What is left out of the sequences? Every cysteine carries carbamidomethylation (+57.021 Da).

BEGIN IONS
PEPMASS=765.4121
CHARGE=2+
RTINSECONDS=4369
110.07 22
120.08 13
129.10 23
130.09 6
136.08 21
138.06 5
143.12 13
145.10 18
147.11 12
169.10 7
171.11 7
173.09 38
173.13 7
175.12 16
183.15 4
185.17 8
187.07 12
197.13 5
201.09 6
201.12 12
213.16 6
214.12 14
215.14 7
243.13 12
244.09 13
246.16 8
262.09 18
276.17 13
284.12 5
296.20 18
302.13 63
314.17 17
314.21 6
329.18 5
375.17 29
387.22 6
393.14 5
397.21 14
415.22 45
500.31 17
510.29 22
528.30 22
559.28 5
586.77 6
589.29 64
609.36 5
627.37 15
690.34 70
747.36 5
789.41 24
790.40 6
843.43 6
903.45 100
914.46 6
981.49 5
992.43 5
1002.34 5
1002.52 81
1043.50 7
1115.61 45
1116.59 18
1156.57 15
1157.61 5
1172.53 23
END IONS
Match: TAELLVNVTPSETR, probability 0.99
PTMs: none
Calculated mass: 1528.8097 Da
Precursor error: -0.0 ppm
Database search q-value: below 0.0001
From protein: Ribonuclease G (rng, P0A9J2)
Order not shown by the fragments: T1-A2, P10-E12
Peaks accounted for: 145.10 is a2, 173.09 is b2, 173.13 is VT-CO internal, 175.12 is y1, 185.17 is LV-CO internal, 201.09 is AE internal, 201.12 is VT internal, 213.16 is LV internal, 214.12 is VN internal, 215.14 is EL-CO internal, 243.13 is EL internal, 276.17 is y2, 284.12 is b3-H2O, 302.13 is b3, 314.17 is AEL internal, 387.22 is a4, 397.21 is b4-H2O, 415.22 is b4, 500.31 is a5, 510.29 is b5-H2O, 528.30 is b5, 589.29 is y5, 609.36 is b6-H2O, 627.37 is b6, 690.34 is y6, 789.41 is y7, 903.45 is y8, 1002.52 is y9, 1115.61 is y10

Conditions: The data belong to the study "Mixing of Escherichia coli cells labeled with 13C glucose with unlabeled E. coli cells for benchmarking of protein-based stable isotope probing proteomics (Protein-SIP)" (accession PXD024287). Material from Escherichia coli was analysed. Experimental condition: strain: K-12; material: cell pellet; medium: M9 minimal medium with glucose. For digestion, trypsin was used. Instrument: Q Exactive Plus (fragmentation by HCD).